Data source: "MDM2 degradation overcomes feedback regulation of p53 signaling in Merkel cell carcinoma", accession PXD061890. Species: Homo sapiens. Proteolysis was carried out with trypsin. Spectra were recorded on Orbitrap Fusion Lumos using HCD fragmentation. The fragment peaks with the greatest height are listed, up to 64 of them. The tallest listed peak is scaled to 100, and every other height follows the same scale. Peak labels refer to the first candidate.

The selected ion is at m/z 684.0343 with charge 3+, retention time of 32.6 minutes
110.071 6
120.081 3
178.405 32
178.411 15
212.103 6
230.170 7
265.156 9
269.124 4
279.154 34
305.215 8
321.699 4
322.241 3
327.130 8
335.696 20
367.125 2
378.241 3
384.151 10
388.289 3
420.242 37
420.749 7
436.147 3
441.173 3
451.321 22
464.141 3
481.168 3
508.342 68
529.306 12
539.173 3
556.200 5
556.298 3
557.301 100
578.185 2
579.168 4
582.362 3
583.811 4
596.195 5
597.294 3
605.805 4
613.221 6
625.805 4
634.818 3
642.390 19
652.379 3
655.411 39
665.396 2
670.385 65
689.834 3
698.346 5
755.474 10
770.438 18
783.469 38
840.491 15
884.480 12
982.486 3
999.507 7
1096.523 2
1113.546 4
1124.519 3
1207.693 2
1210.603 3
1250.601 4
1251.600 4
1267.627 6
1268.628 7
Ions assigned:
m/z 110.07: H immonium
m/z 120.08: F immonium
m/z 212.10: internal-PN
m/z 269.12: internal-GPN
m/z 279.15: b2^2+
m/z 305.22: intact tag
m/z 327.13: internal-PND
m/z 335.70: b3^2+
m/z 384.15: internal-GPND
m/z 420.24: b1
m/z 420.75: b5^2+
m/z 441.17: internal-PNDN
m/z 451.32: y1
m/z 508.34: y2
m/z 529.31: a2
m/z 556.20: internal-PNDND
m/z 557.30: b2
m/z 583.81: b8^2+
m/z 597.29: y8-NH3^2+
m/z 605.81: y8^2+
m/z 625.81: y9-NH3^2+
m/z 642.39: a3
m/z 652.38: b3-H2O
m/z 655.41: y3
m/z 670.39: b3
m/z 689.83: b10-NH3^2+
m/z 698.35: b10^2+
m/z 755.47: a4
m/z 770.44: y4
m/z 783.47: b4
m/z 840.49: b5
m/z 884.48: y5
m/z 982.49: y6-NH3
m/z 999.51: y6
m/z 1096.52: y7-NH3
m/z 1113.55: y7
m/z 1210.60: y8
m/z 1250.60: y9-NH3
m/z 1251.60: y9-NH3 isotope
m/z 1267.63: y9
m/z 1268.63: y9 isotope
Hits:
1) [TMTpro]-DHLIGPNDNDFGK[TMTpro] (0.99)
Modified residues: a TMTpro tag on the N-terminus and a TMTpro tag on K13
Elemental formula: C78[13C]14H142N20[15N]4O28
Bond coverage: 12 of 12
Organism: Homo sapiens
Measured neutral mass: 2049.081 Da
Stretches of unproven order: none